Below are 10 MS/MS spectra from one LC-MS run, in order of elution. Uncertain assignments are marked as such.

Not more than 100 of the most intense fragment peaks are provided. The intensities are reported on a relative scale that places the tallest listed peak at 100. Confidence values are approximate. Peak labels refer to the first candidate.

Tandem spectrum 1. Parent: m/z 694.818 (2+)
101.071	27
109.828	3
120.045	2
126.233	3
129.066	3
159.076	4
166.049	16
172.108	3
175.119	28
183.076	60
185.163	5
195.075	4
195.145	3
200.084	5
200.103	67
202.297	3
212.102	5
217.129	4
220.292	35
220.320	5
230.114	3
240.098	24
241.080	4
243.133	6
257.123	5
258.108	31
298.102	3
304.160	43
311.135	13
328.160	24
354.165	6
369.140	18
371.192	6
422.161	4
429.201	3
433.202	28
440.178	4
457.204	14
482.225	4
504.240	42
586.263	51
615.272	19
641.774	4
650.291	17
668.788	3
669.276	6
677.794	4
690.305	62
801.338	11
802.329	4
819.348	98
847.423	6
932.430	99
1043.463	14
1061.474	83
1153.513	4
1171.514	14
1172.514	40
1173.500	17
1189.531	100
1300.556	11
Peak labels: 1189.531 = y(9), 932.430 = y(7), 819.348 = y(6), 1061.474 = y(8), 200.103 = b(2), 690.305 = y(5), 183.076 = b(2)-NH3, 586.263 = y(9)-H2O 2+, 304.160 = y(2), 504.240 = y(4), 1172.514 = y(9)-NH3, 258.108 = int. QE, 433.202 = y(3), 175.119 = y(1), 101.071 = imm(Q), 240.098 = int. QE-H2O, 328.160 = b(3), 650.291 = y(10)-H2O 2+, 1043.463 = y(8)-H2O, 1171.514 = y(9)-H2O, 457.204 = b(4), 311.135 = b(3)-NH3, 801.338 = y(6)-H2O, 1300.556 = y(10)-NH3, 371.192 = int. QEL, 243.133 = int. EL, 257.123 = int. QQ, 440.178 = b(4)-NH3, 230.114 = int. QE-CO, 172.108 = a(2)
First choice: AQQELEE(+57.02)AEER
How sure: 70%
Could also be: anything else - 30%

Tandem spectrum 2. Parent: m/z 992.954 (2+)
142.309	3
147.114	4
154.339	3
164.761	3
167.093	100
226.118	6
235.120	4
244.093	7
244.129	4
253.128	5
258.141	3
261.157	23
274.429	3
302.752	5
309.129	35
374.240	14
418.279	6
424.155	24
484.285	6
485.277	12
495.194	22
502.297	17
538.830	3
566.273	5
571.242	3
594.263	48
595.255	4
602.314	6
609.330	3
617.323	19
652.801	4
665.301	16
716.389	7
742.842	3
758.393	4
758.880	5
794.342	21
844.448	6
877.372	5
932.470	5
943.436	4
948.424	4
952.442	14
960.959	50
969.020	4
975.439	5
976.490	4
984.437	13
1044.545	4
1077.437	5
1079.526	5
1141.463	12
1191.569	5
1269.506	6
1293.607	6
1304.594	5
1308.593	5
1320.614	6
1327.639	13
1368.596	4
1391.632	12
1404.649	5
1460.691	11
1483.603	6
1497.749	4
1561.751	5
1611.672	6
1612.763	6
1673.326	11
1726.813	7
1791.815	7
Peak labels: 167.093 = a(1), 960.959 = p-CH4SO 2+, 594.263 = b(5), 309.129 = b(2), 424.155 = b(3), 261.157 = y(2), 495.194 = b(4), 794.342 = b(7), 617.323 = y(5), 502.297 = y(4), 665.301 = b(6), 374.240 = y(3), 984.437 = p-NH3 2+, 1327.639 = y(12)-CH4SO, 1391.632 = y(12), 485.277 = y(4)-NH3, 1141.463 = b(10), 1726.813 = y(16)-CH4SO, 716.389 = y(6), 244.093 = int. DQ, 1269.506 = b(11), 844.448 = y(7), 484.285 = y(4)-H2O, 1320.614 = y(11), 1611.672 = b(14), 1483.603 = b(13), 1191.569 = y(10), 1304.594 = b(12)-CH4SO, 1561.751 = y(14), 1497.749 = y(14)-CH4SO, 244.129 = y(2)-NH3, 1368.596 = b(12), 1044.545 = y(9), 147.114 = y(1), 571.242 = b(10) 2+
First choice: H(+57.02)NDAVAEM(+15.99)AEQVDQLNK
How sure: 50%
Could also be: (+57.02)-HNDAVAEM(+15.99)AEQVDQLNK - 25%; anything else - 25%
Positional isomers that this scan does not fully resolve.

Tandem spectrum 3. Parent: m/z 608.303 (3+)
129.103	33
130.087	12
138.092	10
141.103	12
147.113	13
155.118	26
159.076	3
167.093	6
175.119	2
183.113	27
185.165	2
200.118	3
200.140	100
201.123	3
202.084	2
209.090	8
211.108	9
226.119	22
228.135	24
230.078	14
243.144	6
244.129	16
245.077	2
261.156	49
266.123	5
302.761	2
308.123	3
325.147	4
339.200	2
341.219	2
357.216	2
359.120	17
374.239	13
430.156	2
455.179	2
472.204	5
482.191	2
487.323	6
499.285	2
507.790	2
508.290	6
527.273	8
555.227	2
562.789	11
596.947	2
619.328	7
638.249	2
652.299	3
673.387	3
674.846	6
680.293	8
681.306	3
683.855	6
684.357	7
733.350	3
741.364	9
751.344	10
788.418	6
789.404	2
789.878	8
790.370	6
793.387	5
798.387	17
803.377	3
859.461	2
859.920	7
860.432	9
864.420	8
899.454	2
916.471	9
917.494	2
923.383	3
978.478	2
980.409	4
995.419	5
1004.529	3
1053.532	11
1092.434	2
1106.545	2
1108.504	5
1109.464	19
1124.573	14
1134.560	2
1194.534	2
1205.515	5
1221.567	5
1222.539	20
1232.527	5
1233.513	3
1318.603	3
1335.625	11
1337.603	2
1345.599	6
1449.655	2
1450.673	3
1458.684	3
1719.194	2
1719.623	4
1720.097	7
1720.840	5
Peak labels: 200.140 = a(2), 261.156 = y(2), 129.103 = y(1)-H2O, 228.135 = b(2), 798.387 = y(13) 2+, 359.120 = int. NDE, 244.129 = y(2)-NH3, 230.078 = int. ND, 1124.573 = y(9), 147.113 = y(1), 374.239 = y(3), 130.087 = y(1)-NH3, 1053.532 = y(8), 562.789 = y(9) 2+, 741.364 = y(12) 2+, 211.108 = b(2)-NH3, 916.471 = y(7), 527.273 = y(8) 2+, 789.878 = y(13)-NH3 2+, 619.328 = y(10) 2+, 684.357 = y(11) 2+ isotope, 674.846 = y(11)-H2O 2+, 243.144 = y(2)-H2O, 788.418 = y(6), 683.855 = y(11) 2+, 487.323 = y(4), 472.204 = int. LNDE, 266.123 = int. HQ, 325.147 = b(3)-NH3, 673.387 = y(5), 341.219 = int. LIN, 357.216 = y(3)-NH3, 1449.655 = b(12), 245.077 = int. DE, 899.454 = y(7)-NH3, 430.156 = int. QDE(+57.02), 202.084 = int. ND-CO
First choice: NLNDEIAHQDE(+57.02)LINK
How sure: 75%
Could also be: anything else - 25%

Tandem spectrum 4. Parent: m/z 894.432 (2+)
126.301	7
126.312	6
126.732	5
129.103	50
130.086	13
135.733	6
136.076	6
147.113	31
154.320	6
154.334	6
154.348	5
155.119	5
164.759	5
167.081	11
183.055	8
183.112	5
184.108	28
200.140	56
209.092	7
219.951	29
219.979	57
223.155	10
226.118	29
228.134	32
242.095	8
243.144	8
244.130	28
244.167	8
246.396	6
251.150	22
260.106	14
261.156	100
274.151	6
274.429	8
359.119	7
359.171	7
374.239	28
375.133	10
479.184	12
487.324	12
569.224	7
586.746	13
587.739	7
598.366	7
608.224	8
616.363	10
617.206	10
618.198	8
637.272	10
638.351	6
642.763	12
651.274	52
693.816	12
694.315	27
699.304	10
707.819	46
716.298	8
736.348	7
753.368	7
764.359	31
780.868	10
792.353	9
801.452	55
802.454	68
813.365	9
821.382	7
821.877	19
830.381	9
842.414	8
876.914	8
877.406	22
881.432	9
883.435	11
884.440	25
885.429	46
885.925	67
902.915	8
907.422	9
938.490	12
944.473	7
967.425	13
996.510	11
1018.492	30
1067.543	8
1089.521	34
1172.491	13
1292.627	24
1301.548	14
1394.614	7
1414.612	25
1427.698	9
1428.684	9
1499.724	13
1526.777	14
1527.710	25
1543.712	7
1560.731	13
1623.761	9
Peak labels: 261.156 = y(2), 885.925 = p-NH3 2+, 200.140 = a(2), 651.274 = b(11) 2+, 129.103 = y(1)-H2O, 707.819 = b(12) 2+, 885.429 = p-H2O 2+, 1089.521 = y(9), 228.134 = b(2), 147.113 = y(1), 764.359 = b(13) 2+, 1018.492 = y(8), 374.239 = y(3), 244.130 = y(2)-NH3, 1414.612 = b(12), 1527.710 = b(13), 1301.548 = b(11), 130.086 = y(1)-NH3, 1172.491 = b(10), 586.746 = b(10) 2+, 1560.731 = y(13), 642.763 = b(11)-NH3 2+, 487.324 = y(4), 616.363 = y(5), 780.868 = y(13) 2+, 699.304 = b(12)-NH3 2+, 881.432 = y(7), 1428.684 = y(12)-H2O, 1623.761 = b(14)-H2O, 907.422 = b(8), 243.144 = y(2)-H2O, 359.119 = int. NDE, 598.366 = y(5)-H2O, 1543.712 = y(13)-NH3, 753.368 = y(6), 569.224 = b(5)-NH3, 821.382 = b(14) 2+, 736.348 = y(6)-NH3
First choice: NLNDEIAHQDELINK with a sodium ion in place of a proton (+21.982 Da); the site is not settled
How sure: 90%

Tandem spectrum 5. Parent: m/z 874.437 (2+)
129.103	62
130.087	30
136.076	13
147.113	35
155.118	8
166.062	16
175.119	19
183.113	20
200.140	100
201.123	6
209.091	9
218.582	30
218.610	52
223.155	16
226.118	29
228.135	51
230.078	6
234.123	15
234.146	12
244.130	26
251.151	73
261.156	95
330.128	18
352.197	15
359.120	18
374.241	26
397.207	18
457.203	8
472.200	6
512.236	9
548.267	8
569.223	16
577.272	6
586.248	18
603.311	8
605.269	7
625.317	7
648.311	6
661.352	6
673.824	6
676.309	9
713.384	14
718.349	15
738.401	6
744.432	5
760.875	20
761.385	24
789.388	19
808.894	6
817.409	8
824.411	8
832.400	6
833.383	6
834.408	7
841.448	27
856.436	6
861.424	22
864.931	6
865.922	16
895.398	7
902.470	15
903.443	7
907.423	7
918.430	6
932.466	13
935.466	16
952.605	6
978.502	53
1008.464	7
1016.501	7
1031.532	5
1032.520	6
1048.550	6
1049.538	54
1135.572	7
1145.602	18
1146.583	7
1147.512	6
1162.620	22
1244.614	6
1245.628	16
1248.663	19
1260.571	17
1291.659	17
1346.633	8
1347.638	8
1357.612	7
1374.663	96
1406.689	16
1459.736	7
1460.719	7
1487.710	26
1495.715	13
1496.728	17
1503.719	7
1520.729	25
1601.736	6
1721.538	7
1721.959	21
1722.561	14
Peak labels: 200.140 = a(2), 261.156 = y(2), 129.103 = y(1)-H2O, 1049.538 = y(9), 978.502 = y(8), 228.135 = b(2), 147.113 = y(1), 130.087 = y(1)-NH3, 841.448 = y(7), 374.241 = y(3), 244.130 = y(2)-NH3, 1487.710 = b(13), 1520.729 = y(13), 1162.620 = y(10), 760.875 = y(13) 2+, 586.248 = b(5), 359.120 = int. NDE, 1145.602 = y(10)-NH3, 1291.659 = y(11), 1406.689 = y(12), 865.922 = p-NH3 2+, 569.223 = b(5)-NH3, 713.384 = y(6), 457.203 = b(4), 817.409 = y(14) 2+, 824.411 = y(7)-NH3, 1503.719 = y(13)-NH3, 907.423 = b(8), 1357.612 = b(12)-NH3, 1032.520 = y(9)-NH3, 808.894 = y(14)-NH3 2+, 1601.736 = b(14), 230.078 = int. ND, 1031.532 = y(9)-H2O
First choice: NLNDEIAHQD(-18.01)ELINK
How sure: 70%
Could also be: NLNDEIAHQDE(-18.01)LINK - 20%
Positional isomers that this scan does not fully resolve.

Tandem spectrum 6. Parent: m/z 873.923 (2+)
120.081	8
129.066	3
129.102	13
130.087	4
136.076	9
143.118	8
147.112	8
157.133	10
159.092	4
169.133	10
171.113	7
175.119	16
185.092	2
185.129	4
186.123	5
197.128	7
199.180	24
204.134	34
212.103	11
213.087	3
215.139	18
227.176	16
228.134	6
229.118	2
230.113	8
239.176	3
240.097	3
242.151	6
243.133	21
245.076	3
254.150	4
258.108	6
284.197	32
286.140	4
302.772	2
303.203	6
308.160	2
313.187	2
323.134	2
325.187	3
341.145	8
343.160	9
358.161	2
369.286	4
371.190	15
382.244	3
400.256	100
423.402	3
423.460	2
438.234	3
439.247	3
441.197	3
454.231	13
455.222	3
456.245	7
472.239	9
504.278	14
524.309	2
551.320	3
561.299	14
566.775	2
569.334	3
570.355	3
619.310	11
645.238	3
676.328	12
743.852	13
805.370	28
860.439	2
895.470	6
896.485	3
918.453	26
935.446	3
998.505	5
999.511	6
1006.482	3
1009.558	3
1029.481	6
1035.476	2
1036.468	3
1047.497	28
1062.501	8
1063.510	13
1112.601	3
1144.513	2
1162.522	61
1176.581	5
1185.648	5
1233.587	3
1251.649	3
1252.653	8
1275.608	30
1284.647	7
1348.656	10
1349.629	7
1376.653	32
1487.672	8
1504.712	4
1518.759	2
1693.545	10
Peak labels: 1162.522 = y(9), 1376.653 = y(11), 1275.608 = y(10), 805.370 = y(6), 1047.497 = y(8), 918.453 = y(7), 243.133 = b(2), 215.139 = a(2), 175.119 = y(1), 371.190 = b(3), 561.299 = y(4), 743.852 = y(12)-H2O 2+, 454.231 = b(4)-H2O, 676.328 = y(5), 472.239 = b(4), 1487.672 = y(12)-NH3, 1029.481 = y(8)-H2O, 1504.712 = y(12), 1144.513 = y(9)-H2O, 358.161 = int. LDE
First choice: LEQTLDELEDSLE(+57.02)R
How sure: 40%
Could also be: LEQTLDELE(+57.02)DSLER - 20%; LEQTLDELED(+57.02)SLER - 10%; anything else - 30%
Positional isomers that this scan does not fully resolve.

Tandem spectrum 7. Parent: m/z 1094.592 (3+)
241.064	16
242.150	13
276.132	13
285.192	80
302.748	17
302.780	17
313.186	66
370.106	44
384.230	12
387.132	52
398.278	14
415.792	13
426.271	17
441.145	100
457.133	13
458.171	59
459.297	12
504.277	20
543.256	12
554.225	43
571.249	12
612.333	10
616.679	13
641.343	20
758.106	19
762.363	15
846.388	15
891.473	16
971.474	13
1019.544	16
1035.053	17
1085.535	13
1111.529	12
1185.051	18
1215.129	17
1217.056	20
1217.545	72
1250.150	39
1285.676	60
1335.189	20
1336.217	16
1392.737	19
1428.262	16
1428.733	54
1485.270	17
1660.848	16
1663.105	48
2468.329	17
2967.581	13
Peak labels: 285.192 = a(4), 313.186 = b(4), 1285.676 = y(23) 2+, 1250.150 = y(22) 2+, 641.343 = y(6), 504.277 = y(5), 1335.189 = y(24) 2+, 1392.737 = y(25) 2+, 426.271 = b(5), 1035.053 = y(18)-NH3 2+, 1019.544 = y(9), 1660.848 = y(14), 1428.262 = y(26) 2+, 891.473 = y(8), 398.278 = a(5), 242.150 = int. AGI, 612.333 = b(7)
First choice: AAGILADVAADNIQLLADLYHLQHLHGNVSK with an M+1 precursor
How sure: 90%
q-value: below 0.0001; Taxon: Drosophila melanogaster

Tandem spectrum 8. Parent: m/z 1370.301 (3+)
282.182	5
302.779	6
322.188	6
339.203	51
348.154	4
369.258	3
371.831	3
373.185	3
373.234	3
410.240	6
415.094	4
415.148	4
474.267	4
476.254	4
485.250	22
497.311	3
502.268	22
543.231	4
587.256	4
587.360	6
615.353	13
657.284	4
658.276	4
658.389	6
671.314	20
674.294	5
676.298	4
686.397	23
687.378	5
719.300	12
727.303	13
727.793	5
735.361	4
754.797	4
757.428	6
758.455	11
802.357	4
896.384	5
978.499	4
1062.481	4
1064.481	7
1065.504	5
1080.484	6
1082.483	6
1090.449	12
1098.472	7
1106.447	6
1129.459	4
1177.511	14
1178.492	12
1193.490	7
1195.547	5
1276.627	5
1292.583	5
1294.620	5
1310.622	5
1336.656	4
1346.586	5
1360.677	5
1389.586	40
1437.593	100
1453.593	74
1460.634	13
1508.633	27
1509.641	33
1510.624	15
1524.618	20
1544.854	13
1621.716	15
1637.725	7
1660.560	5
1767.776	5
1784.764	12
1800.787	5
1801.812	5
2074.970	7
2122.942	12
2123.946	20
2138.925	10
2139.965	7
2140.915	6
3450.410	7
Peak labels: 1453.593 = y(12), 339.203 = int. PLQ, 1389.586 = y(12)-CH4SO, 502.268 = int. PLQY, 485.250 = y(3), 1524.618 = y(13), 671.314 = y(5), 615.353 = int. PLQYL, 727.303 = y(12) 2+, 1460.634 = y(13)-CH4SO, 1193.490 = y(10), 1637.725 = y(14), 2074.970 = y(18)-CH4SO, 1064.481 = b(11)-H2O, 322.188 = y(2), 410.240 = int. APLQ, 1082.483 = b(11), 1106.447 = y(9), 1195.547 = b(12), 1800.787 = y(15), 282.182 = int. APL, 896.384 = b(9), 1294.620 = b(13), 1276.627 = b(13)-H2O, 348.154 = int. PYS, 658.276 = b(7)-H2O, 676.298 = b(7), 476.254 = int. QYLA
First choice: LTDSGAMGYSVIVSATASDAAPLQYLAPYSGC(+57.02)AM(+15.99)GEYFR with an M+2 precursor
How sure: 50%
Could also be: LTDSGAMGYSVIVSATASDAAPLQ(+0.98)YLAPYSGC(+57.02)AM(+15.99)GEYFR with an M+1 precursor - 30%; LTDSGAMGYSVIVSATASDAAP(+15.99)LQYLAPYSGC(+57.02)AMGEYFR with an M+2 precursor - 10%
Taxon: Drosophila melanogaster

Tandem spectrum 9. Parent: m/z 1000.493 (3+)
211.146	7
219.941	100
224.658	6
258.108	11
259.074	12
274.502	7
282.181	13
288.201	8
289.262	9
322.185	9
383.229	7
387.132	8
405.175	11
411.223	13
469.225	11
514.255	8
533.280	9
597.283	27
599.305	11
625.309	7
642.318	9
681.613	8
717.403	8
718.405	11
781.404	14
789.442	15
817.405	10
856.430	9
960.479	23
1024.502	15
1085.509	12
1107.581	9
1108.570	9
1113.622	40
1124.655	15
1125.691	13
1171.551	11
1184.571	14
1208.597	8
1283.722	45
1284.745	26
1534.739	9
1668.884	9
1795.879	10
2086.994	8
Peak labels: 597.283 = y(4), 1024.502 = y(8), 1184.571 = b(11), 781.404 = y(6), 282.181 = int. PAL, 411.223 = int. PALE, 1085.509 = b(10), 1171.551 = y(9), 469.225 = y(3), 718.405 = y(6)-CH4SO isotope, 1795.879 = y(15)-H2O, 322.185 = y(2), 533.280 = y(4)-CH4SO, 856.430 = b(8), 717.403 = y(6)-CH4SO, 514.255 = b(5)
First choice: VGDEITQINDVPALEMTFNEALQM(+15.99)FR with an M+2 precursor
How sure: 90%
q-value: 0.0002

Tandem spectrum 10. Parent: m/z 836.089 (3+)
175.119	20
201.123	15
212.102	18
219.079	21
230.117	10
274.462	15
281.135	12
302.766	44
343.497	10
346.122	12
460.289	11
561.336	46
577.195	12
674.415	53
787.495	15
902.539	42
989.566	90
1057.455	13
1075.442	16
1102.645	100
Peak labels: 1102.645 = y(10), 989.566 = y(9), 674.415 = y(6), 561.336 = y(5), 902.539 = y(8), 219.079 = b(2), 175.119 = y(1), 1075.442 = b(9), 787.495 = y(7), 201.123 = int. TV, 577.195 = b(5), 460.289 = y(4)
First choice: AM(+15.99)DQDEQQLQTVISDILTTALR with an M+1 precursor
How sure: 98%
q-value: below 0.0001

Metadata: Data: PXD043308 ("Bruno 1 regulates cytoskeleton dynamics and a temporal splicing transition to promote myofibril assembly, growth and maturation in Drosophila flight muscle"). Material from Drosophila melanogaster was analysed. Recorded for this sample: material: flight muscle. Protein digestion was performed with trypsin. The mass spectrometer used was Q Exactive HF, with HCD as the fragmentation method.